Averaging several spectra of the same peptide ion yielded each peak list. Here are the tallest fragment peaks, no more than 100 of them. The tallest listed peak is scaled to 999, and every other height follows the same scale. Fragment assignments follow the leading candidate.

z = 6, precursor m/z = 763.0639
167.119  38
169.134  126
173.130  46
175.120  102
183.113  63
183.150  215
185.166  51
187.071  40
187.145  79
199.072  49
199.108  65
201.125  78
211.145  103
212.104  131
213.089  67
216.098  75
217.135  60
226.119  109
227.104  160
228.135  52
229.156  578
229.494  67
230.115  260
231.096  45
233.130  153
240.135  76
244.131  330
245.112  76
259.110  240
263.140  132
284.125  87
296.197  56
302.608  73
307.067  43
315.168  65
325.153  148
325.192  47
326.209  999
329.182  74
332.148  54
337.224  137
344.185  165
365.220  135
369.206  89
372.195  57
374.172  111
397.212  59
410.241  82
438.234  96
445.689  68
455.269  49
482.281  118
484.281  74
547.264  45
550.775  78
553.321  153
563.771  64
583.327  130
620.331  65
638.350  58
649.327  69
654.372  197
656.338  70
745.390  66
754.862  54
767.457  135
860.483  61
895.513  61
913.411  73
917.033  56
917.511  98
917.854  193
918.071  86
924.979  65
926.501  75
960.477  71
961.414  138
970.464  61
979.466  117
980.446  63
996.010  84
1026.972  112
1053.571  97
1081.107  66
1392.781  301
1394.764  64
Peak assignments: 1392.781 y13; 654.372 y6; 233.130 y4-NH3++; 553.321 y5; 961.414 b9; 767.457 y7; 482.281 y4; 175.120 y1; 1053.571 y10; 369.206 y3; 913.411 b19++; 445.689 b8++; 1081.107 y20++; 860.483 y16++; 895.513 y8; 917.033 y17++; 199.072 b2-CH4SO
Proposed sequence: M(ox)DGNKQEAALGAGAAHSEALN(deam)FIVNTILAQKPELSAQLTAIGHR, 0.55 / M(ox)DGNKQEAALGAGAAHSEALNFIVN(deam)TILAQKPELSAQLTAIGHR, 0.30
Positional isomers that this scan does not fully resolve.

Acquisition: This one is from Escherichia coli. The data were collected using HCD fragmentation.